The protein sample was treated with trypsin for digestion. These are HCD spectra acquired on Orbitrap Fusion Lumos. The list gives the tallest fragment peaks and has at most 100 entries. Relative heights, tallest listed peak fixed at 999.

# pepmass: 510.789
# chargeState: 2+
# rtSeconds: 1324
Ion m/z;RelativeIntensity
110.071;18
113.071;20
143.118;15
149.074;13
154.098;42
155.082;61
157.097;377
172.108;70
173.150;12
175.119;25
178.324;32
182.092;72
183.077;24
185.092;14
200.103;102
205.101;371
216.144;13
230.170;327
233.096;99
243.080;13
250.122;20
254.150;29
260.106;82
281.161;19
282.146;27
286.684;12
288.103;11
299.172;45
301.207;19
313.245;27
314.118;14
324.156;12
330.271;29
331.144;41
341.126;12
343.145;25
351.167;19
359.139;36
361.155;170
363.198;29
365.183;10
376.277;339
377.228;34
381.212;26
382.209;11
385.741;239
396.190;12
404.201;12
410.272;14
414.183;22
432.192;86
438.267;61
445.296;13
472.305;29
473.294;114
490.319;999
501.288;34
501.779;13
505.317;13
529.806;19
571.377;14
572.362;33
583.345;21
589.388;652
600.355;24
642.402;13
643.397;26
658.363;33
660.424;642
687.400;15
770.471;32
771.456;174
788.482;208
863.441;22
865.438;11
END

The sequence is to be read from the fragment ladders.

The precursor has m/z 510.789 and charge 2+, which gives a neutral mass of 1019.563 Da.

y ions, from the C-terminus, starting at water plus a proton (19.018):
y1 376.277: +357.259 = K(+229.16)
y2 490.319: +114.042 = N
y3 589.388: +99.069 = V
y4 660.424: +71.036 = A
y5 788.482: +128.058 = Q
Subtracting the last y ion from MH+: 232.09 = a mass that would fit M + T

b-ion ladder, read starting at the N-terminus, from a single proton (1.007):
b2 233.096: +232.089 = a mass that would fit M + T
b3 361.155: +128.059 = Q
b4 432.192: +71.037 = A
Interval from the last b ion to the full peptide (MH+ less H2O): 570.37 = an open gap

Result: [gap 232.089]QAVNK(tmt), incomplete where a mass is shown.

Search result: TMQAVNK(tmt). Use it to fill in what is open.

TM accounts for the 232.089 gap (calc. 232.088).
Peptide mass: 1019.564 Da (calculated).

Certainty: almost certain
Fragment annotation: int(QA-CO) (172.108) | int(QA) (200.103) | a2 (205.101) | whole tag (230.170) | b2 (233.096) | int(MQ) (260.106) | int(QAV) (299.172) | int(MQA) (331.144) | b3-H2O (343.145) | b3 (361.155) | y1 (376.277) | b4-H2O (414.183) | b4 (432.192) | y2-H2O (472.305) | y2-NH3 (473.294) | y2 (490.319) | y3-H2O (571.377) | y3-NH3 (572.362) | y3 (589.388) | y4-NH3 (643.397) | y4 (660.424) | y5-NH3 (771.456) | y5 (788.482)